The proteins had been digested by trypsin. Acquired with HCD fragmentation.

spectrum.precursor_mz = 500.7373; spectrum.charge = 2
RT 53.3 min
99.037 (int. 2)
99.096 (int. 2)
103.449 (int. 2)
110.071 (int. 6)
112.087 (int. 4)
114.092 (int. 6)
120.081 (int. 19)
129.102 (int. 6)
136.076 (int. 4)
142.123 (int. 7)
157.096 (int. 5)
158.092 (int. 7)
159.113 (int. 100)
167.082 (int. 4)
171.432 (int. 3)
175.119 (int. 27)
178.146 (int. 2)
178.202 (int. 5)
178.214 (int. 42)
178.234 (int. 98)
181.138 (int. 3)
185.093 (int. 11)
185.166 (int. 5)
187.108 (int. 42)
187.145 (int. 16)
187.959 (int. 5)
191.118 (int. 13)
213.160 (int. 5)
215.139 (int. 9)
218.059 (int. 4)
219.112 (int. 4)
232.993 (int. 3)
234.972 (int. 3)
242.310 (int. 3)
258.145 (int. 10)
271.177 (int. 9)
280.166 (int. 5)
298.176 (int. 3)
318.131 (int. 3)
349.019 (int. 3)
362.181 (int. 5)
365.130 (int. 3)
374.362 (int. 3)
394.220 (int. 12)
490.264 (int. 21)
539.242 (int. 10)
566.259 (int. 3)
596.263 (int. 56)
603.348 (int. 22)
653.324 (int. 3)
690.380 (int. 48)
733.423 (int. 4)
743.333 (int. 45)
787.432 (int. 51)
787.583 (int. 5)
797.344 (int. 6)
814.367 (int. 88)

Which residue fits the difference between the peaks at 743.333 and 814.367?
The match is alanine (A): gap 71.034, residue mass 71.037.

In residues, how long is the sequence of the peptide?
The peptide has 9 residues.

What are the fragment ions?
112.087 (imm R-NH3) | 120.081 (imm F) | 158.092 (y_1-NH3) | 159.113 (a_2) | 175.119 (y_1) | 187.108 (b_2) | 191.118 (internal AF-CO) | 218.059 (internal GC[Carbamidomethyl]) | 219.112 (internal AF) | 258.145 (b_3) | 362.181 (y_3-NH3) | 365.130 (internal FGC[Carbamidomethyl]) | 539.242 (y_4) | 596.263 (y_5) | 743.333 (y_6) | 797.344 (y_7-NH3) | 814.367 (y_7)

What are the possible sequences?
SVAFGC[Carbamidomethyl]GFR
ID confidence: 0.98
Runners-up: n/a